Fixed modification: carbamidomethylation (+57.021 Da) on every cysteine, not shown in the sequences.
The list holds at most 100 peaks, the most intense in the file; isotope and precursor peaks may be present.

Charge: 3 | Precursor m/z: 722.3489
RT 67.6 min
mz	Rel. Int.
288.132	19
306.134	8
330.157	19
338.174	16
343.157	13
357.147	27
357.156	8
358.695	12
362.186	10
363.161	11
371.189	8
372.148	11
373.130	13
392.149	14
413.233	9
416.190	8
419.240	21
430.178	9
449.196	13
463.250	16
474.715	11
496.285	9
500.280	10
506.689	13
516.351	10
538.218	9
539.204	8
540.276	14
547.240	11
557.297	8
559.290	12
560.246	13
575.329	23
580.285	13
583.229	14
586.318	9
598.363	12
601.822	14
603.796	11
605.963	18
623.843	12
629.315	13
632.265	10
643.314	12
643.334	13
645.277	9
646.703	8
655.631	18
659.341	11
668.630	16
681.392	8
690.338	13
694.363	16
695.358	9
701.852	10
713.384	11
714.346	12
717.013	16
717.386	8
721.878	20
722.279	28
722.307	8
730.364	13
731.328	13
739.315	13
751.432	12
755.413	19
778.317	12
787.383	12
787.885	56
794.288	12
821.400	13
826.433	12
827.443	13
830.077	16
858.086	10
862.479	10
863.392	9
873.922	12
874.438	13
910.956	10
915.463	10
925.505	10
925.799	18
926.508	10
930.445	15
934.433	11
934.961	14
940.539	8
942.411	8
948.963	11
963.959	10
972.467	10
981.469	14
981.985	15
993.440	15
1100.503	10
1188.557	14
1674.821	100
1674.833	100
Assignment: GFTNATDAADYLVNHGVPFR, 0.90
Modified residues: none | Share of listed intensity explained: 20% | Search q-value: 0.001
Explained peaks: {"288.132": "b(3)-18", "419.240": "y(3)", "463.250": "y(8)^2", "575.329": "y(5)", "694.363": "y(12)^2", "695.358": "y(6)-17", "787.383": "y(14)^2", "826.433": "y(7)", "827.443": "y(7)+i", "873.922": "b(17)^2", "925.505": "y(8)", "926.508": "y(8)+i", "930.445": "y(17)^2", "972.467": "y(18)-17^2", "1674.821": "y(15)"}

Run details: Proteins were digested with trypsin.